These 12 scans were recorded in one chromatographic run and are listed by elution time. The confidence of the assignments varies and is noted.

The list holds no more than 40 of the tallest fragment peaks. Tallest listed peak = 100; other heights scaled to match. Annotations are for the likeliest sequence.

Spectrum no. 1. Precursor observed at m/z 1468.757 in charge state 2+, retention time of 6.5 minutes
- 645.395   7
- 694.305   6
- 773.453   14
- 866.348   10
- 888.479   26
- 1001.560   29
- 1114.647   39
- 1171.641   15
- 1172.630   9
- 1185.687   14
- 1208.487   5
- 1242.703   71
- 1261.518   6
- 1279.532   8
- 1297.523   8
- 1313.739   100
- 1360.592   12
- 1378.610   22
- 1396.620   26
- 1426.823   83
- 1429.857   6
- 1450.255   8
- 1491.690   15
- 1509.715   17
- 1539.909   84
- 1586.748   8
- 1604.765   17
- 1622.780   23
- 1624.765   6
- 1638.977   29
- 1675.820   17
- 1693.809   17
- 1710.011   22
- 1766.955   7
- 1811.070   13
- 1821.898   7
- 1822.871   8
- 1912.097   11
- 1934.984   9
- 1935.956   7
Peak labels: 645.395 is y6, 694.305 is b6, 773.453 is y7, 866.348 is b8, 888.479 is y8, 1001.560 is y9, 1114.647 is y10, 1185.687 is y11, 1208.487 is b12-H2O, 1242.703 is y12, 1279.532 is b13-H2O, 1313.739 is y13, 1378.610 is b14-H2O, 1396.620 is b14, 1426.823 is y14, 1491.690 is b15-H2O, 1509.715 is b15, 1539.909 is y15, 1604.765 is b16-H2O, 1622.780 is b16, 1638.977 is y16, 1675.820 is b17-H2O, 1693.809 is b17, 1710.011 is y17, 1811.070 is y18, 1821.898 is b19, 1912.097 is y19, 1934.984 is b20
Likeliest peptide: TQDSYVGDGTTTAVIIAGALLDQAQSLVK with an M+1 precursor
Assignment confidence: 99%

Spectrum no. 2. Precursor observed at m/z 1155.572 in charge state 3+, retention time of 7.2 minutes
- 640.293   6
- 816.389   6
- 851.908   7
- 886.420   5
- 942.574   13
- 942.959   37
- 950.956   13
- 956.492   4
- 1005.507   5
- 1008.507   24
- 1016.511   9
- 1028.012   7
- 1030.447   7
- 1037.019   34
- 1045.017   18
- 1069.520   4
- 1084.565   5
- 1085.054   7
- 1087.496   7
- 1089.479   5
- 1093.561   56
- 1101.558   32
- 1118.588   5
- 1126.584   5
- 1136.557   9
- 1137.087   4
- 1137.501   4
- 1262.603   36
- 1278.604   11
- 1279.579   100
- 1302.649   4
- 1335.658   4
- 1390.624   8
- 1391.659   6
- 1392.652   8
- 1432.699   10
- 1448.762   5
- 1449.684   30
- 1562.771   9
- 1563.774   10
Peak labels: 640.293 is y11^2+, 1089.479 is b11, 1279.579 is y11, 1302.649 is y25-NH3^2+, 1390.624 is b14, 1392.652 is y12, 1449.684 is y13, 1562.771 is y14, 1563.774 is y14 13C
Likeliest peptide: EVGGTDLATNMAMVGAIASILGIPSM[Oxidation]ESLEQ[Deamidated]SVR
Assignment confidence: 50%
Other candidates: something else (50%)

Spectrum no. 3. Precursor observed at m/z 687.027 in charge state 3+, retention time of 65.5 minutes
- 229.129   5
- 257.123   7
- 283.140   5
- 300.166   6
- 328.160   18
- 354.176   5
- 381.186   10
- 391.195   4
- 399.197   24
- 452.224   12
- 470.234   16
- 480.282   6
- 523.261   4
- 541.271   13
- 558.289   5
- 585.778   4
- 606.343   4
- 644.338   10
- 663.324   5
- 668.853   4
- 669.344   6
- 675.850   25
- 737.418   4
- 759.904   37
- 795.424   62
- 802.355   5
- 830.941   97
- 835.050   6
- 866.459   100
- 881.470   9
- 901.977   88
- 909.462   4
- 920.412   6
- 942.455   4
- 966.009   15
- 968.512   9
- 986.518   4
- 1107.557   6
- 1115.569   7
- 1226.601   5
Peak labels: 229.129 is a4, 257.123 is b4, 300.166 is a5, 328.160 is b5, 381.186 is b6-H2O, 399.197 is b6, 452.224 is b7-H2O, 470.234 is b7, 523.261 is b8-H2O, 541.271 is b8, 644.338 is y19^3+, 663.324 is b15^2+, 759.904 is y13^2+, 795.424 is y14^2+, 830.941 is y15^2+, 866.459 is y16^2+, 901.977 is y17^2+, 966.009 is y19^2+
Likeliest peptide: GAGAAAAAPAEEKTEFDVILK
Assignment confidence: 90%

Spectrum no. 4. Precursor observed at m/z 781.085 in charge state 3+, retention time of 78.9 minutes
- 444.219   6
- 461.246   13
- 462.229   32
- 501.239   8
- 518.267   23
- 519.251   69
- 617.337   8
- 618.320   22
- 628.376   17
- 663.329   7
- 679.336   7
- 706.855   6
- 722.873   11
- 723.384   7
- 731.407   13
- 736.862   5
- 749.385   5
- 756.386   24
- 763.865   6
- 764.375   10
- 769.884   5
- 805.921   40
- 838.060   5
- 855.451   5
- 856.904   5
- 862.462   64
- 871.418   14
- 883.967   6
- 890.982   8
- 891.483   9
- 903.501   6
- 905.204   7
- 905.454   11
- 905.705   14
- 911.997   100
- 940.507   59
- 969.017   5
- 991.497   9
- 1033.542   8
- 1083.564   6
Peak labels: 444.219 is y4-H2O, 462.229 is y4, 501.239 is y5-H2O, 519.251 is y5, 618.320 is y6, 706.855 is b14^2+, 731.407 is y7, 756.386 is b15^2+, 805.921 is b16^2+, 862.462 is b17^2+, 911.997 is b18^2+, 940.507 is b19^2+, 969.017 is b20^2+, 1033.542 is b21^2+
Likeliest peptide: ALADAGIEASRIDEVVLVGGQ[Deamidated]TR
Assignment confidence: 65%
Other candidates: ALADAGIEASRIDEVVLVGGQTR[Deamidated] (10%); ALADAGIEASRIDEVVLVGGQTR with an M+1 precursor (10%); something else (15%)

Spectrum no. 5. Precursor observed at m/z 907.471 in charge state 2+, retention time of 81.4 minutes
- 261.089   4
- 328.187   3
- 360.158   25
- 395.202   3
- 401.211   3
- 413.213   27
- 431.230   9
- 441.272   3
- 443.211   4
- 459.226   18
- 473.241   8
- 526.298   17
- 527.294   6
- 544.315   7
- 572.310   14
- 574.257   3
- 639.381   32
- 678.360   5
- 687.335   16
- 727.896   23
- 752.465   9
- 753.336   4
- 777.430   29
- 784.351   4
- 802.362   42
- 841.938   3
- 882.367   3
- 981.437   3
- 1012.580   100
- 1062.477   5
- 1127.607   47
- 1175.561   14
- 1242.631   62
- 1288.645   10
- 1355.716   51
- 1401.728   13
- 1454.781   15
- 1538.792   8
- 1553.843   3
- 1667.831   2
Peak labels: 261.089 is b2, 328.187 is int EVV, 360.158 is b3, 395.202 is y3-H2O, 413.213 is y3, 431.230 is a4, 441.272 is int EVVL, 443.211 is int VLDN[Deamidated], 459.226 is b4, 526.298 is y4, 544.315 is a5, 572.310 is b5, 639.381 is y5, 678.360 is y11^2+, 687.335 is b6, 727.896 is y12^2+, 752.465 is y6, 777.430 is y13^2+, 784.351 is b7-H2O, 802.362 is b7, 1012.580 is y8, 1062.477 is b9, 1127.607 is y9, 1175.561 is b10, 1242.631 is y10, 1288.645 is b11, 1355.716 is y11, 1401.728 is b12, 1454.781 is y12, 1538.792 is b13, 1553.843 is y13, 1667.831 is b14
Likeliest peptide: MEVVLDN[Deamidated]PYILIHEK
Assignment confidence: 99%

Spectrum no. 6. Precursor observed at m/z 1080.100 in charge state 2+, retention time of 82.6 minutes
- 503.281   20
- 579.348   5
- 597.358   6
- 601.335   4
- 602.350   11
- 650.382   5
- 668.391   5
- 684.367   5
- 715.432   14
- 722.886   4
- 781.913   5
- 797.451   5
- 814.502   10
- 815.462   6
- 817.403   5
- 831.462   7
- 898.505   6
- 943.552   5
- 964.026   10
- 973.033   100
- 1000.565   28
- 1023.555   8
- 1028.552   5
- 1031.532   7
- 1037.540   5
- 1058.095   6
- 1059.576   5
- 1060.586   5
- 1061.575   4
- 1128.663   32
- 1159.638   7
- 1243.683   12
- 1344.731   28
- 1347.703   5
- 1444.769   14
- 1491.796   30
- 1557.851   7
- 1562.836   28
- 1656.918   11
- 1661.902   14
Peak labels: 503.281 is y5, 579.348 is b6-H2O, 597.358 is b6, 601.335 is int PSVVAF, 602.350 is y6, 650.382 is b7-H2O, 668.391 is b7, 715.432 is y7, 722.886 is b14^2+, 781.913 is y15^2+, 797.451 is b8-H2O, 814.502 is y8, 815.462 is b8, 831.462 is y16^2+, 898.505 is b9-H2O, 943.552 is y9, 964.026 is y19-H2O^2+, 973.033 is y19^2+, 1000.565 is y10, 1023.555 is y20^2+, 1031.532 is b10, 1128.663 is y11, 1159.638 is b11, 1243.683 is y12, 1344.731 is y13, 1444.769 is b14, 1491.796 is y14, 1557.851 is b15, 1562.836 is y15, 1656.918 is b16, 1661.902 is y16
Likeliest peptide: ITPSVVAFTDKGEVLVGQ[Deamidated]VAK
Assignment confidence: 90%

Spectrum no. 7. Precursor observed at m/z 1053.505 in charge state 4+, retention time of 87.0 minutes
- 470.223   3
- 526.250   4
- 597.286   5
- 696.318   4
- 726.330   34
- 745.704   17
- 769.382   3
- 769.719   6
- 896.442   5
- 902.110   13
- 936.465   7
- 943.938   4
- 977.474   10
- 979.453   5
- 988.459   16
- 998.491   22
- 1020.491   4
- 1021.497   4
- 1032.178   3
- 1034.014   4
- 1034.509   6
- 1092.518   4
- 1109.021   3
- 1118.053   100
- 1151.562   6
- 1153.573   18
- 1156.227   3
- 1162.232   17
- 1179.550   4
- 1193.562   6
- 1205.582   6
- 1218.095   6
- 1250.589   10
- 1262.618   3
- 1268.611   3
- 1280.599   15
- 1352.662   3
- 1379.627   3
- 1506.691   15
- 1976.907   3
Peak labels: 470.223 is int PATEA, 526.250 is b5, 597.286 is b6, 726.330 is b7, 745.704 is y20^3+, 769.382 is y21^3+, 769.719 is y21^3+ 13C, 902.110 is y25^3+, 936.465 is b9, 977.474 is y27^3+, 998.491 is y17^2+, 1020.491 is y28^3+, 1034.014 is y18^2+, 1034.509 is y18^2+ 13C, 1118.053 is y20^2+, 1151.562 is b11, 1153.573 is y21^2+, 1162.232 is y32^3+, 1218.095 is y22^2+, 1268.611 is y23^2+, 1280.599 is b12, 1352.662 is y25^2+, 1506.691 is b14
Likeliest peptide: APEEVAEPLSQEPEPATEAPAAPAPEETIVEMPHELFEK with an M+1 precursor
Assignment confidence: 90%

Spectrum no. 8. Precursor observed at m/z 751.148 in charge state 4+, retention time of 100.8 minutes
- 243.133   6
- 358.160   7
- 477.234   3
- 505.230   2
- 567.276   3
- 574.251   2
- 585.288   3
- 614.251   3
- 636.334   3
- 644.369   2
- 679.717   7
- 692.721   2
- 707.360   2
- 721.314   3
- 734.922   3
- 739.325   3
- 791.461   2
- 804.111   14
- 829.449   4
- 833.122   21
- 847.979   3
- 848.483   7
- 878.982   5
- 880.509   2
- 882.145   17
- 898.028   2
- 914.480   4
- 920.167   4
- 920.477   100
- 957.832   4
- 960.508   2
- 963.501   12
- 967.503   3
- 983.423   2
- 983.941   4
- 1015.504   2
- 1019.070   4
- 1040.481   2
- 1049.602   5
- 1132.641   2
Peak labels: 243.133 is b2, 358.160 is b3, 477.234 is a4, 505.230 is b4, 574.251 is b5-H2O, 679.717 is y18^3+, 721.314 is b6-H2O, 734.922 is y13^2+, 739.325 is b6, 791.461 is y14^2+, 804.111 is y21^3+, 833.122 is y22^3+, 848.483 is y15^2+, 882.145 is y23^3+, 898.028 is y16^2+, 920.477 is y24^3+, 963.501 is y25^3+, 1019.070 is y18^2+
Likeliest peptide: LEDFSFPENKVNIEN[Deamidated]LLDLN[Deamidated]VIKAPK
Assignment confidence: 55%
Other candidates: LEDFSFPENKVN[Deamidated]IEN[Deamidated]LLDLNVIKAPK (5%); LEDFSFPENKVN[Deamidated]IENLLDLN[Deamidated]VIKAPK (5%); something else (35%)
The fragments leave the site open.

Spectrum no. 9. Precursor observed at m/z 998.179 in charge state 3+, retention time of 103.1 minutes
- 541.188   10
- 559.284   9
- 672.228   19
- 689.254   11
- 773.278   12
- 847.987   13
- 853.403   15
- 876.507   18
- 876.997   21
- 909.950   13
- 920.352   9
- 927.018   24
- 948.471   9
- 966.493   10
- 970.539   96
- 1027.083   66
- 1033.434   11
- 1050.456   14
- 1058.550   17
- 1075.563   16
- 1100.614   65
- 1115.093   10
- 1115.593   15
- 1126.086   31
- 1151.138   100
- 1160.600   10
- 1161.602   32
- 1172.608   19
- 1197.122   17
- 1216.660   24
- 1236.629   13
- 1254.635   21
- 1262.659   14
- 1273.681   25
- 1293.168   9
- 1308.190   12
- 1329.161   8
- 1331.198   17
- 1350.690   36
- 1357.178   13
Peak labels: 853.403 is y15^2+, 909.950 is y16^2+, 966.493 is y17^2+, 1058.550 is y19^2+, 1115.093 is y20^2+, 1115.593 is y20^2+ 13C, 1160.600 is y10, 1161.602 is y10 13C, 1172.608 is y21^2+, 1236.629 is y22^2+, 1273.681 is y11, 1293.168 is y23^2+, 1350.690 is y24^2+
Likeliest peptide: YKDLQDIIAILGMDELSEDDKQIVAR with an M+1 precursor
Assignment confidence: 90%

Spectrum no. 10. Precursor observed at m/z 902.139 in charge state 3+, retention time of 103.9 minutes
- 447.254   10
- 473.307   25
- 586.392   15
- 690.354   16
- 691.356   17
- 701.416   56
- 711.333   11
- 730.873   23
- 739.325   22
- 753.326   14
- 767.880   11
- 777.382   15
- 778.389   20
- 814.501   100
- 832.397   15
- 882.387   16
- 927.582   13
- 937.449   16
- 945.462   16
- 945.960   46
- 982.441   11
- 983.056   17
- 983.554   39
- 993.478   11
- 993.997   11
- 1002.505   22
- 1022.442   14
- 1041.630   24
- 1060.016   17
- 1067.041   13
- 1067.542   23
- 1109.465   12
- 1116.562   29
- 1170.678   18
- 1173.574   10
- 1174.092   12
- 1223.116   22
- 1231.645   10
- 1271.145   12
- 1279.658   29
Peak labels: 473.307 is y4, 586.392 is y5, 701.416 is y6, 711.333 is b12^2+, 739.325 is b6, 767.880 is b13^2+, 814.501 is y7, 832.397 is b14^2+, 927.582 is y8, 937.449 is b16-NH3^2+, 945.960 is b16^2+, 983.554 is y17^2+, 993.478 is b17-H2O^2+, 993.997 is b17-NH3^2+, 1002.505 is b17^2+, 1041.630 is y9, 1060.016 is b18^2+, 1116.562 is b19^2+, 1170.678 is y10, 1173.574 is b20^2+, 1223.116 is b21^2+, 1231.645 is y21^2+, 1271.145 is b22-NH3^2+, 1279.658 is b22^2+
Likeliest peptide: LEDFSFPEN[Deamidated]KVNIENLLDLNVIK
Assignment confidence: 50%
Other candidates: LEDFSFPENKVN[Deamidated]IENLLDLNVIK (40%)
The fragments leave the site open.

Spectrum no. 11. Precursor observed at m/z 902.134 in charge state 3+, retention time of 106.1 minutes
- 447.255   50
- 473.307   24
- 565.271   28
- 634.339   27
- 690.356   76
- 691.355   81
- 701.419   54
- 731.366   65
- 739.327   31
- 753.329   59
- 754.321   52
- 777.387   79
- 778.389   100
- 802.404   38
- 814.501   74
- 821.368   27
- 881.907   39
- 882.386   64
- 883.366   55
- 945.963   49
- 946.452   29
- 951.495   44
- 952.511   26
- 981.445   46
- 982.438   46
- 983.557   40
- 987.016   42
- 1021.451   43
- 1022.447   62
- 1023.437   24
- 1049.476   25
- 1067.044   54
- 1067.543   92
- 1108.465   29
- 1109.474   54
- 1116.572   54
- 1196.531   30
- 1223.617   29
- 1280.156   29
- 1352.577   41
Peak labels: 473.307 is y4, 701.419 is y6, 739.327 is b6, 814.501 is y7, 945.963 is b16^2+, 983.557 is y17^2+, 1116.572 is b19^2+
Likeliest peptide: LEDFSFPENKVN[Deamidated]IENLLDLNVIK
Assignment confidence: 25%
Other candidates: LEDFSFPEN[Deamidated]KVNIENLLDLNVIK (20%); LEDFSFPENKVNIEN[Deamidated]LLDLNVIK (10%); something else (45%)
The fragments leave the site open.

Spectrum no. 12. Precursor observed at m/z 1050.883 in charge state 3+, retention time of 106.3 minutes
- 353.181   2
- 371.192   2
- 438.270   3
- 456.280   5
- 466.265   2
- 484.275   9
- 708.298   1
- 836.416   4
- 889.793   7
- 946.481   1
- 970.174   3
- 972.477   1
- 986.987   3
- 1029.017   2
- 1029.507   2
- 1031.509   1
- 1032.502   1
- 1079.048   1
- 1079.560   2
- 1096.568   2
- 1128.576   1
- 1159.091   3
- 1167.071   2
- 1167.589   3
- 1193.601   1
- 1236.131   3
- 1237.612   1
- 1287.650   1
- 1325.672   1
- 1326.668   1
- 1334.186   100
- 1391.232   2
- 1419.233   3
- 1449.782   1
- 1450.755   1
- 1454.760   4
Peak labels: 353.181 is b4-H2O, 371.192 is b4, 456.280 is a5, 466.265 is b5-H2O, 484.275 is b5, 970.174 is y29^3+, 986.987 is y19^2+, 1079.048 is y21^2+, 1128.576 is y22^2+, 1236.131 is y24^2+, 1325.672 is y26-NH3^2+, 1334.186 is y26^2+, 1419.233 is y28^2+, 1454.760 is y29^2+
Likeliest peptide: EIAGIPVSQVAIGSCTN[Deamidated]SSYKDLLGIAAIMK
Assignment confidence: 55%
Other candidates: something else (45%)

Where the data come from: Digest: trypsin. Fragmentation: CID; instrument: LTQ Orbitrap Velos.